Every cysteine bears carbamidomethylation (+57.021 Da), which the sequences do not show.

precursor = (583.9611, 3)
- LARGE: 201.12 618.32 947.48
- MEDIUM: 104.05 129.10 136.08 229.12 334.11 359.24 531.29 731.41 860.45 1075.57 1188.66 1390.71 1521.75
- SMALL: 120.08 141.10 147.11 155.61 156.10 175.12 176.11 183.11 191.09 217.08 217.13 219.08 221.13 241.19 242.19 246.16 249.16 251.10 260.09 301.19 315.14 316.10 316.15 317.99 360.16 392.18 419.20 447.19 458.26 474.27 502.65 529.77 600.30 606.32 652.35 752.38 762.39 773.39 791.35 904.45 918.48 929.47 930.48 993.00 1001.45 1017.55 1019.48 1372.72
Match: DLM[Oxidation]ADLKSELSGDLAR, low; else DLM[Oxidation]ADLKSEISGDLAR, low
Leucine and isoleucine cannot be told apart here.
Measured neutral mass: 1748.861 Da
Peak assignments under the best match:
175.12,y1
246.16,y2
359.24,y3
474.27,y4
531.29,y5
618.32,y6
731.41,y7
860.45,y8
947.48,y9
1075.57,y10
1188.66,y11
652.35,y12(2+)
1521.75,y14
229.12,b2
447.19,b4
1019.48,b9
600.30,y6-18
929.47,y9-18
529.77,y10-17(2+)
752.38,y14-18(2+)
1001.45,b9-18
201.12,a2
419.20,a4
191.09,internal M[Oxidation]A-28
217.08,internal SE
219.08,internal M[Oxidation]A
242.19,internal LK
260.09,internal SGD
334.11,internal M[Oxidation]AD
458.26,internal LKSE
104.05,imm(M)

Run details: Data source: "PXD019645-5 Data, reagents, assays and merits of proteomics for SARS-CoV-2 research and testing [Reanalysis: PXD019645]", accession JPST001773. The proteins underwent trypsin digestion. Note that the instrument was Orbitrap Fusion Lumos.